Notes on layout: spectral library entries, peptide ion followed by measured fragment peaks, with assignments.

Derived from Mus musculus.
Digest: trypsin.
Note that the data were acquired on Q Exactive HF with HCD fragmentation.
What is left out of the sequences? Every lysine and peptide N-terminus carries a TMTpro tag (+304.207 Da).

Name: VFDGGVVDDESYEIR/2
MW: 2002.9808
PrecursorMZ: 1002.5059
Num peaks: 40
105.969 9
118.854 9
136.077 14 imm Y
175.120 62 y1
230.171 13
233.181 9
288.204 59 y2
302.821 34
305.216 13 cleaved tag
354.859 9
354.927 41
372.292 9
376.290 38 a1
388.289 9
404.285 61 b1
417.248 9 y3
451.322 14
556.838 9
574.529 9
580.312 11 y4
599.126 10
666.382 56 b3
667.345 44 y5
693.728 10
748.953 10
777.424 10
778.380 11 y6-H2O
780.425 18 b5
796.388 96 y6
879.495 48 b6
911.415 88 y7
1208.614 12 b9
1235.453 12
1281.604 15 y11
1338.623 100 y12
1419.687 31
1601.718 47
1843.865 19
1847.869 20
1848.872 42
How sure: 0.99

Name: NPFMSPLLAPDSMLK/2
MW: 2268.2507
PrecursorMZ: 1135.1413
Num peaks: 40
183.150 4 int. PL-CO
211.145 6 int. PL
217.134 6 int. PF-CO
230.171 18
245.129 8 int. PF
248.195 4
298.177 4 int. SPL
300.120 4 int. PDS
305.215 12 cleaved tag
324.229 5 int. PLL
376.171 4 int. PFM
388.289 3
391.264 16 a1
395.267 5 int. PLLA
418.255 3
419.259 100 b1
445.192 4
451.322 42 y1
463.203 7 int. PFMS
516.313 9 b2
564.407 18 y2
635.387 17 a3
663.382 38 b3
673.341 5 int. PFMSPL
695.448 7 y3
766.429 11 a4
782.481 26 y4
794.423 32 b4
840.443 3
853.461 7 a5
863.445 11 b5-H2O
881.456 29 b5
976.551 4 y6-H2O
994.562 55 y6
1065.599 19 y7
1091.594 13 b7
1178.683 7 y8
1204.678 9 b8
1275.715 6 b9
1388.821 9 y10
How sure: 0.99

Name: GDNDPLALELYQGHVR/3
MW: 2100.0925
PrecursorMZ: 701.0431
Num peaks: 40
110.072 3 imm H
116.071 3
136.076 5 imm Y
157.134 3 int. LA-CO
175.120 9 y1
183.150 5 int. PL-CO
185.130 5 int. LA
195.089 3 int. GH
196.062 2
211.145 4 int. PL
215.140 3 int. LE-CO
243.135 6 int. LE
274.189 4 y2
282.183 3 int. PLA
294.158 3 int. GHV
353.672 8
362.238 3 b1
394.221 4 y3-NH3
402.199 48
411.248 3 y3
458.742 6
468.270 10 y4
477.265 7 b2
494.260 5
579.302 2 y5-NH3
591.310 12 b3
596.330 10 y5
688.329 3 b4-H2O
705.334 4
706.338 100 b4
759.395 22 y6
803.391 6 b5
872.479 23 y7
888.482 4 a6
916.475 7 b6
983.509 3 y8-H2O
987.513 9 b7
1001.521 21 y8
1114.607 17 y9
1185.644 16 y10
How sure: 0.99